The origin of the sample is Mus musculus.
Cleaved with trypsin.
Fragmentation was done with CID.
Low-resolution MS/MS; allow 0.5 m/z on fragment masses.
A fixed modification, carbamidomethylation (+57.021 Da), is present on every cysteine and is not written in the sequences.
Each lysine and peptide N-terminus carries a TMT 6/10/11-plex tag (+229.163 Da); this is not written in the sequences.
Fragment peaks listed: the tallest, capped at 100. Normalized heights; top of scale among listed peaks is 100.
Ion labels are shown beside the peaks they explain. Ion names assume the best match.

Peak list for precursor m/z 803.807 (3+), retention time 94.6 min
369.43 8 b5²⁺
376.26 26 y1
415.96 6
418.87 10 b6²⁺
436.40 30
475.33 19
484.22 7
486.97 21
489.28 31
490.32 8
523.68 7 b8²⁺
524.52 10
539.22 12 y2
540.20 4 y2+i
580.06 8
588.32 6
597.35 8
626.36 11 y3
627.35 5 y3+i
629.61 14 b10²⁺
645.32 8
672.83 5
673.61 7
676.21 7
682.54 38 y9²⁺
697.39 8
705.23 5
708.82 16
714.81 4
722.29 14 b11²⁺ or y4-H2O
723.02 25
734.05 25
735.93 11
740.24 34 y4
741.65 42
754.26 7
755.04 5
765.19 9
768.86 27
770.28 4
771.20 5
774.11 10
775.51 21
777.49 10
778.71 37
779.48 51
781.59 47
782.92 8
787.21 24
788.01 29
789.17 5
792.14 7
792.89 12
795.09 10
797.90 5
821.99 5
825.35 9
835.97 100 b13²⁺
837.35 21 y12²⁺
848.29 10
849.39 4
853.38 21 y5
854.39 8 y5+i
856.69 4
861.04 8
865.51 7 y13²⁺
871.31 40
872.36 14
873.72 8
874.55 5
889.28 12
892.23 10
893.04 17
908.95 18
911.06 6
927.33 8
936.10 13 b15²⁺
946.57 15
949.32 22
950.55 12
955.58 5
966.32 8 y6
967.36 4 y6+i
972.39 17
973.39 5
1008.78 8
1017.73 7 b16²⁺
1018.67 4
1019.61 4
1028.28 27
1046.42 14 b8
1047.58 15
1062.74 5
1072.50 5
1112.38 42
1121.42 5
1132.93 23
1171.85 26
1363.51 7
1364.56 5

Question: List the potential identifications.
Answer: LLSHGVPLPNWLINSYK (prob. 99%)

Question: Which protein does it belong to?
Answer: Nuclear pore complex protein Nup160 (Nup160, Q9Z0W3), residues 1280 to 1296.

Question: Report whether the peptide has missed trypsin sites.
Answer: Count: 0.

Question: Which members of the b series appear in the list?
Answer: b5, b6, b8, b10, b13, b15 and b16.